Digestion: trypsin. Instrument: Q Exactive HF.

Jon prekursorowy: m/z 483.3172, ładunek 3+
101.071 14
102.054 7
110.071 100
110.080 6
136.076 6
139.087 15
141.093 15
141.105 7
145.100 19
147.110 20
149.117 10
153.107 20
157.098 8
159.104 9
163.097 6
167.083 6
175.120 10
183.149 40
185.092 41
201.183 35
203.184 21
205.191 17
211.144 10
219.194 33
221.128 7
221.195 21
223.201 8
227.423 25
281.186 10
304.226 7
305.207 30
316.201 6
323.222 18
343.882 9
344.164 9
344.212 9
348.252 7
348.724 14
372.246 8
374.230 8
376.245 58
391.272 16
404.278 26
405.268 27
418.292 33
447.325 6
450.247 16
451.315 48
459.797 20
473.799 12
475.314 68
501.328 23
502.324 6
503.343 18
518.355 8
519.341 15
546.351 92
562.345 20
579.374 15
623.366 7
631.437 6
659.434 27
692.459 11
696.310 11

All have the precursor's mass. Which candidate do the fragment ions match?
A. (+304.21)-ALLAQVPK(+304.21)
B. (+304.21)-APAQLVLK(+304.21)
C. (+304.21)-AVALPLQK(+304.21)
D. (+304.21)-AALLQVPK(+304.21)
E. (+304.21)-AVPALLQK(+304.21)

C. How many b and y ions match? 2 for A, 2 for B, 7 for C, 3 for D and 5 for E.

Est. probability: 99%
Peaks accounted for:
| m/z | ion |
|---|---|
| 101.071 | Q immonium |
| 348.252 | a1 |
| 376.245 | b1 |
| 447.325 | a2 |
| 451.315 | y1 |
| 475.314 | b2 |
| 518.355 | a3 |
| 546.351 | b3 |
| 562.345 | y2-NH3 |
| 579.374 | y2 |
| 631.437 | a4 |
| 659.434 | b4 |
| 692.459 | y3 |